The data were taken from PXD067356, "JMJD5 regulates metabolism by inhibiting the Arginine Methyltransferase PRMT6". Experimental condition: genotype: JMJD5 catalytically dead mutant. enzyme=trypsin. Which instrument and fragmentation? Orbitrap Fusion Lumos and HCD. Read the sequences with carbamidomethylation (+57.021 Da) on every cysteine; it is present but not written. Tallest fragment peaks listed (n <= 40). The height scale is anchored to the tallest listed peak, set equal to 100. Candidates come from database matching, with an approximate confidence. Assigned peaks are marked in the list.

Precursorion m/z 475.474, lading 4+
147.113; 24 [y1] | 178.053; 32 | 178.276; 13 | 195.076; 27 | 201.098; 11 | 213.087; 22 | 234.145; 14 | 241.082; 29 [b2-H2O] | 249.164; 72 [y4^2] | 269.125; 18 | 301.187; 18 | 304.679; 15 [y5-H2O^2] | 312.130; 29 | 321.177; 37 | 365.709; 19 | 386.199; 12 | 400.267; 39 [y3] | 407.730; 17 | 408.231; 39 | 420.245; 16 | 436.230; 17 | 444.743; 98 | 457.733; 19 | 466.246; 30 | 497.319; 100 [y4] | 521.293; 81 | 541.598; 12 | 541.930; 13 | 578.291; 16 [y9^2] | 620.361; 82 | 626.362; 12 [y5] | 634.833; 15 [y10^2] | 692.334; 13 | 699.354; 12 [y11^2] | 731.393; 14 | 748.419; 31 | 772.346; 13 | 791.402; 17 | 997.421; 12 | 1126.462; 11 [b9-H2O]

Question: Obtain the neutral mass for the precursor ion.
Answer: 1897.867 Da, from (m/z − 1.00728) × 4.

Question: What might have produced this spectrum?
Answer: EEENEIREDEEPPRK (very high, 99%)

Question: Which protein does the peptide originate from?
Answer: E3 ubiquitin-protein ligase ZFP91 (ZFP91, Q96JP5, Homo sapiens), residues 272 to 286 (shared; other genes: 2).